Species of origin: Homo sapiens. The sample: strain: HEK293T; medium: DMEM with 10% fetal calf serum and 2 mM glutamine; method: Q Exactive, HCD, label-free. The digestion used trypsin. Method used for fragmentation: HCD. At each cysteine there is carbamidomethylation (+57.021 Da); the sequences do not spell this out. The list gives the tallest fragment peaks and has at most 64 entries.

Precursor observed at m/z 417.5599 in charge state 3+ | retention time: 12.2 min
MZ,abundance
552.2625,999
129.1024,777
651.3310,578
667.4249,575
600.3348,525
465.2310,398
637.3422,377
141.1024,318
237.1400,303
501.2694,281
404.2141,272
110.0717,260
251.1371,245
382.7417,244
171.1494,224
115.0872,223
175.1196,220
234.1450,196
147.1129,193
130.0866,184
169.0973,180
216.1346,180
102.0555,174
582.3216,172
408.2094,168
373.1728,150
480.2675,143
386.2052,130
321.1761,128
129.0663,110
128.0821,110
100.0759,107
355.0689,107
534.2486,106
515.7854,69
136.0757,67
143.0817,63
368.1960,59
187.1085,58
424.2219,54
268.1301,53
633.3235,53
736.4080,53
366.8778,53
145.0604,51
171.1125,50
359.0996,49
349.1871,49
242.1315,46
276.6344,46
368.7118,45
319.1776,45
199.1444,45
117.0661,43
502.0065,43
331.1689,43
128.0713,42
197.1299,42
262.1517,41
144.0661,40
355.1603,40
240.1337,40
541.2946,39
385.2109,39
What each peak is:
117.0661,internal SG-CO
129.1024,y1-H2O
130.0866,y1-NH3
145.0604,internal SG
147.1129,y1
169.0973,internal VS-H2O
171.1494,internal VV-CO
187.1085,internal VS
197.1299,internal PV
199.1444,internal VV
216.1346,b2
234.1450,y2
242.1315,b5-H2O++
251.1371,b5++
276.6344,y6++
321.1761,y3
385.2109,b8-NH3++
386.2052,b4-H2O
404.2141,b4
408.2094,y4
465.2310,y5
501.2694,b5
534.2486,y6-H2O
552.2625,y6
582.3216,y12++
600.3348,b6
633.3235,y7-H2O
651.3310,y7
Proposed sequence: SKTSPVVSGSSSK
Est. probability: 99%
PTMs: none | Chemical formula: C51H91N15O21 | Calculated monoisotopic mass: 1249.6514 Da | Precursor error: +5.2 ppm | Intensity explained: 59% | Bond coverage: 11 of 12 | Source protein: Centrosomal protein of 170 kDa (CEP170, Q5SW79) | Precursor neutral mass: 1249.658 Da